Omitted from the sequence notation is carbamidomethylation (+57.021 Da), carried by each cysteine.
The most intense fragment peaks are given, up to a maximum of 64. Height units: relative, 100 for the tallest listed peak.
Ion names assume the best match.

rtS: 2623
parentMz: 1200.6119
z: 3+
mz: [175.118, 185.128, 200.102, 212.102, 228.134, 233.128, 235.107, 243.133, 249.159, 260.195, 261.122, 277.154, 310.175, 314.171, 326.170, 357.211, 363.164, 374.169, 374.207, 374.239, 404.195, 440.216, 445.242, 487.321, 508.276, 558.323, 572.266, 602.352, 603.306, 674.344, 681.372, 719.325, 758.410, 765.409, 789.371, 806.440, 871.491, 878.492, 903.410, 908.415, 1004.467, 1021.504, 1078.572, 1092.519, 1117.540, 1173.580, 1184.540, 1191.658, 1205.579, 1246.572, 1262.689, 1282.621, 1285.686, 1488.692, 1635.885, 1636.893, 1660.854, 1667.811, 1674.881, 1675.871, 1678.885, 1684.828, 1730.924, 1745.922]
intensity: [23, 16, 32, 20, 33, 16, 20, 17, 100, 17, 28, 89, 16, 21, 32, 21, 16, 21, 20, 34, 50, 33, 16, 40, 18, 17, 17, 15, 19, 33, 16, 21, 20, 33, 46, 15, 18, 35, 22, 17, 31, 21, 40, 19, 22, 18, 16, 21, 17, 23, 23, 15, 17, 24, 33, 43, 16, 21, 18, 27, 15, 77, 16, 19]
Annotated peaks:
| m/z | ion |
|---|---|
| 260.195 | y2 +LK |
| 374.239 | y3 +N |
| 487.321 | y4 +I |
| 602.352 | y5 +D |
| 765.409 | y6 +Y |
| 878.492 | y7 +I |
| 1078.572 | y9 +AE |
| 1191.658 | y10 +L |
| 1262.689 | y11 +A |
| 1635.885 | y14 +PYI |
| 277.154 | b2 +YL |
| 440.216 | b3 +Y |
| 357.211 | y3-NH3 |
| 374.207 | y6-H2O^2 |
| 249.159 | a2 |
| 314.171 | int LAE |
| 363.164 | int TNF |
| 445.242 | int APYI |
| 558.323 | int PYIAL |
| 1636.893 | y14 M+1 |
Proposed peptides:
1. YLYATNFAINNKDHEVAPYIALAEIYDINLK (fairly high, 90%)
Modified residues: none; Molecular formula: C168H251N39O49; Calculated monoisotopic mass: 3598.8348 Da; Intensity explained: 40%; Bond coverage: 12 of 30; Protein's organism: Flavobacterium johnsoniae

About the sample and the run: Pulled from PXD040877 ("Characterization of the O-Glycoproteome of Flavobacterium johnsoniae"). Sample source (organism): Flavobacterium johnsoniae UW101. The enzyme used for digestion was trypsin. Note that the instrument was Orbitrap Fusion Lumos.